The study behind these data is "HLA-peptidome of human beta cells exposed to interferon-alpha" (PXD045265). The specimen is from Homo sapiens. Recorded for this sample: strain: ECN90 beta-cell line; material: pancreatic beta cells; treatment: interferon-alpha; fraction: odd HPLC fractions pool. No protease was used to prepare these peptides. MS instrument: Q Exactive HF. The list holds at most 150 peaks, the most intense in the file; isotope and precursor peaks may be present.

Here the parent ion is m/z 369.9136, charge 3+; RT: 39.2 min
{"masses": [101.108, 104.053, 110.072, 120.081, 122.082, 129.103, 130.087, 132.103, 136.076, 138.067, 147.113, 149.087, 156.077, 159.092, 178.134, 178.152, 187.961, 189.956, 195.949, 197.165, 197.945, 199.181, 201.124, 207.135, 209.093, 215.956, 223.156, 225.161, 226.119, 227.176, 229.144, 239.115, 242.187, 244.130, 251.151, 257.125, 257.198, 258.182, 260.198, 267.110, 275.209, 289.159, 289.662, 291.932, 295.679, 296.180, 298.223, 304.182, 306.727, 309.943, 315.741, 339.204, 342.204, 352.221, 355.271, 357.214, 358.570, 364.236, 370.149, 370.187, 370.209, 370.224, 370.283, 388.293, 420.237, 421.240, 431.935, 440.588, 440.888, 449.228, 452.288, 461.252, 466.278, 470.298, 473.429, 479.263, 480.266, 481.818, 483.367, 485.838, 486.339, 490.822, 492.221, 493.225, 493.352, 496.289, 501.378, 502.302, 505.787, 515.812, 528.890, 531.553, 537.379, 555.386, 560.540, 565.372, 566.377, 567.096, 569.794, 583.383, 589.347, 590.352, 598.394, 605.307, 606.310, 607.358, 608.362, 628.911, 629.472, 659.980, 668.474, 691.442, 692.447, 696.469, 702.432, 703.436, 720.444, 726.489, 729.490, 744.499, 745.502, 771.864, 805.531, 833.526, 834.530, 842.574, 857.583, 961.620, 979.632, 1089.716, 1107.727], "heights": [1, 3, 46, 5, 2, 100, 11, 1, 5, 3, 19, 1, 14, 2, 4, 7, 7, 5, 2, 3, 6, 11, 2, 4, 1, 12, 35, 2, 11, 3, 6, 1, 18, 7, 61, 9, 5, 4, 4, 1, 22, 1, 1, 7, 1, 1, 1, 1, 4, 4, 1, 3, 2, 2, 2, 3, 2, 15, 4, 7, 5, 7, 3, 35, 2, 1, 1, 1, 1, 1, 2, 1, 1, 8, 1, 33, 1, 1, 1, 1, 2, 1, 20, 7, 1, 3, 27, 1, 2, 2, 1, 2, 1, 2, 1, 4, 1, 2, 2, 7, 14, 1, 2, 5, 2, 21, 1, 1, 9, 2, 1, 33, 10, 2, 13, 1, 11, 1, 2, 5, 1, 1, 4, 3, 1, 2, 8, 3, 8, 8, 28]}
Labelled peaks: imm. K (101.108) | imm. H (110.072) | y1-H2O (129.103) | y1-NH3 (130.087) | y1 (147.113) | int LL-CO (199.181) | a2 (223.156) | int LL (227.176) | int KI (242.187) | int DK (244.130) | b2 (251.151) | y2-H2O (257.198) | y2-NH3 (258.182) | y2 (275.209) | b5++ (304.182) | y5-NH3++ (306.727) | int LLD (342.204) | int KIL (355.271) | int LDK (357.214) | b3 (364.236) | y3-H2O (370.283) | y3 (388.293) | b4-H2O (461.252) | int LLDK (470.298) | b4 (479.263) | b4 isotope (480.266) | y4-H2O (483.367) | y8++ (485.838) | y4 (501.378) | b5-H2O (589.347) | b5-H2O isotope (590.352) | b5 (607.358) | b5 isotope (608.362) | y5 (629.472) | a6 (692.447) | b6-H2O (702.432) | b6-H2O isotope (703.436) | b6 (720.444) | y6-H2O (726.489) | y6 (744.499) | y6 isotope (745.502) | a7 (805.531) | b7 (833.526) | b7 isotope (834.530) | y7 (857.583) | b8 (961.620) | precursor (1107.727)
Top hit: HLLDKILKK (prob. 0.99)
Formula: C52H94N14O12; Precursor mass error: +1.3 ppm; Explained intensity: 66%; Cleavages seen: 8 of 8; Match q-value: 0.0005; Taxon: Homo sapiens; Precursor neutral mass: 1106.719 Da; Stretches of unproven order: none